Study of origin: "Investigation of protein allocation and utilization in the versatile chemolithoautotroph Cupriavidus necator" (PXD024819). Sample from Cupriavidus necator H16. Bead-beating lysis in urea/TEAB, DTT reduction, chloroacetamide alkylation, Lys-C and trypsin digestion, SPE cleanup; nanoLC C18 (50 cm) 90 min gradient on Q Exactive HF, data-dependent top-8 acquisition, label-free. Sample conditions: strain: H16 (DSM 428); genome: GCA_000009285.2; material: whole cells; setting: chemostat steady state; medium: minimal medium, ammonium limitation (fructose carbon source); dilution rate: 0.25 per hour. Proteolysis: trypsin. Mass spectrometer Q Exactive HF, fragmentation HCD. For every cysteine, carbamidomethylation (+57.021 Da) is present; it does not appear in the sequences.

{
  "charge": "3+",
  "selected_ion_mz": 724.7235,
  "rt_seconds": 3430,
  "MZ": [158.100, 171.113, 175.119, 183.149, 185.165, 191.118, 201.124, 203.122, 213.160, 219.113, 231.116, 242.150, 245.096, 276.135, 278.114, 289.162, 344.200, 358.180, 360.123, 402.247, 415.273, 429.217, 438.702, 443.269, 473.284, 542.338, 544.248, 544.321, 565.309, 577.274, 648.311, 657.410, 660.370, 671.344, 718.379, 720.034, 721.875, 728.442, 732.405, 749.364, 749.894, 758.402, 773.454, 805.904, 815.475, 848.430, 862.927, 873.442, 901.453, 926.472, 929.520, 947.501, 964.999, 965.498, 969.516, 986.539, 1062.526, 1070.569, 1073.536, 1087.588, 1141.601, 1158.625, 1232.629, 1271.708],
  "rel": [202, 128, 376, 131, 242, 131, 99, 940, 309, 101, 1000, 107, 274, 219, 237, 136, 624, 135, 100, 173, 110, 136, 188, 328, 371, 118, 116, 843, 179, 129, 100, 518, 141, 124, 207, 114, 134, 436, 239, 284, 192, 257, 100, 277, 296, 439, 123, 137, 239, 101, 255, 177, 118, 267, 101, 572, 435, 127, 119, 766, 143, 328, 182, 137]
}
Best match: MVIVVDPM[Oxidation]LATGNSAIAALNR 99%
Mass error: +2.0 ppm
Bond coverage: 18 of 20
Fragment assignments: 175.119 [y1], 185.165 [internal VI-CO], 203.122 [a2], 213.160 [internal VI], 231.116 [b2], 245.096 [internal PM[Oxidation]], 289.162 [y2], 344.200 [b3], 358.180 [internal PM[Oxidation]L], 360.123 [internal DPM[Oxidation]], 402.247 [y3], 415.273 [a4], 429.217 [internal PM[Oxidation]LA], 443.269 [b4], 473.284 [y4], 542.338 [b5], 544.321 [y5], 657.410 [y6], 728.442 [y7], 749.894 [y15-NH3++], 758.402 [y15++], 815.475 [y8], 901.453 [b8], 929.520 [y9], 969.516 [y10-NH3], 986.539 [y10], 1070.569 [y11-NH3], 1087.588 [y11], 1141.601 [y12-NH3], 1158.625 [y12], 1271.708 [y13]